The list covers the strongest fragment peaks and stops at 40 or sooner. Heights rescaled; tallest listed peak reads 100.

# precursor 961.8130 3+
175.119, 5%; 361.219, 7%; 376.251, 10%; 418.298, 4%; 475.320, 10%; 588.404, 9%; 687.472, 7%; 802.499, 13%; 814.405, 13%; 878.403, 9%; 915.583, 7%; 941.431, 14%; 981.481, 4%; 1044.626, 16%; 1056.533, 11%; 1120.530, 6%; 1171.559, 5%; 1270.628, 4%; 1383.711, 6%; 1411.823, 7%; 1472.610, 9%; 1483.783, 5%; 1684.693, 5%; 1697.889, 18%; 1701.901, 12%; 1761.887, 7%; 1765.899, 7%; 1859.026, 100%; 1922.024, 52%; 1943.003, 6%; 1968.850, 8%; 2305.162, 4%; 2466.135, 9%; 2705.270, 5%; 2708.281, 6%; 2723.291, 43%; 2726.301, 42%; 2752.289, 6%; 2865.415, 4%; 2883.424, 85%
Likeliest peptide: (+304.21)-IVVVAEQRPDASEEDSFQWMSR, 90%
Mass error: -0.8 ppm; Matched intensity: 27%; Bond coverage: 7 of 21; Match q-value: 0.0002; From protein: Disco-interacting protein 2 homolog B (Dip2b, A0ABK0M0J6); Taxon: Rattus norvegicus; Stretches of unproven order: V2-E6, Q7-R8, P9-D10, A11-D15, S16-Q18, W19-S21
Fragment assignments:
y1 175.119
y7 941.431
y12 1472.610
y14 1684.693
y16 1968.850
y21 2466.135
b1 418.298
b6 915.583
b10 1411.823
b15 1943.003
b18 2305.162
p 2883.424
Probably mixed in: (+304.21)-AVLVDLEPGTM(+15.99)DSVR (2+), giving y3 361.219, b2 475.320, b3 588.404, b4 687.472, b5 802.499, y8 878.403, b7 1044.626, y10 1120.530

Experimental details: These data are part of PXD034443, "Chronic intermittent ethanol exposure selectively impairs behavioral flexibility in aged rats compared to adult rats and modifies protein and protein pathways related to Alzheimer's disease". Species of origin: Rattus norvegicus. Sample details: material: hippocampus; time: aged (70 weeks old at start); tmt mix: ethanol gavage and water gavage rats; fraction: 22. The proteins were cleaved with trypsin. The instrument was Q Exactive HF.